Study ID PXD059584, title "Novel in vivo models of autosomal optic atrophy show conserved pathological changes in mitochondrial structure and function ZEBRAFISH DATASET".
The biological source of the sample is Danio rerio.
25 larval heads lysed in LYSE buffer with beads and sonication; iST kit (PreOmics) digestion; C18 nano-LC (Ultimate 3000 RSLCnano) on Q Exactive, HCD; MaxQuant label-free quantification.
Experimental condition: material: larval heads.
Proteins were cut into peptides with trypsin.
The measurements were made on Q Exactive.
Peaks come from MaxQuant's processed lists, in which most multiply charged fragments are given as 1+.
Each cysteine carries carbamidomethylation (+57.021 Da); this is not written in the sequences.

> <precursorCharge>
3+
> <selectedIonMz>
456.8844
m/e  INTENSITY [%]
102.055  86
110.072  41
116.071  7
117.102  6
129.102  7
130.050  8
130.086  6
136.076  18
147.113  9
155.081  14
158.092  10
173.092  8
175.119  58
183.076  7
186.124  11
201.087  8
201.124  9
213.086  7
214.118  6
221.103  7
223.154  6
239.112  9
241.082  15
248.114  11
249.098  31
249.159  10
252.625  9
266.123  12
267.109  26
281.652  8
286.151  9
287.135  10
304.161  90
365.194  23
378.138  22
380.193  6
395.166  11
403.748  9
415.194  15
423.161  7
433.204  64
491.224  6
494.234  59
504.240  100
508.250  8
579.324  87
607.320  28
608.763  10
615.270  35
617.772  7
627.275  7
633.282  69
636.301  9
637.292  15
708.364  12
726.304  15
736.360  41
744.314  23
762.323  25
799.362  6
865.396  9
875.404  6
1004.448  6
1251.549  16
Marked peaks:
y4 504.240
y2 304.161
a5 579.324
Imm-E 102.055
y5 633.282
y3 433.204
b4 494.234
y1 175.119
b6 736.360
Imm-H 110.072
y5-H2O 615.270
int(HE-H2O) 249.098
b5 607.320
int(HE) 267.109
y6 762.323
y6-H2O 744.314
b3 365.194
y10-H2O 1251.549
y3-H2O 415.194
int(QH) 266.123
a6 708.364
int(QHE) 395.166
y2-NH3 287.135
y1-NH3 158.092
y2-H2O 286.151
int(HE-CO) 239.112
y4 2+ 252.625
b7 865.396
int(EA-CO) 173.092
int(EA) 201.087
int(QHEL) 508.250
int(EA-H2O) 183.076
y7 875.404
y8 1004.448
int(HEL) 380.193
Rank 1: VQHELEEAEER
How sure: almost certain
Formula: C56H89N17O23
Precursor mass error: -0.3 ppm
Bonds covered: 8 of 10
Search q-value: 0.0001
Precursor neutral mass: 1367.631 Da
Order not shown by the fragments: V1-H3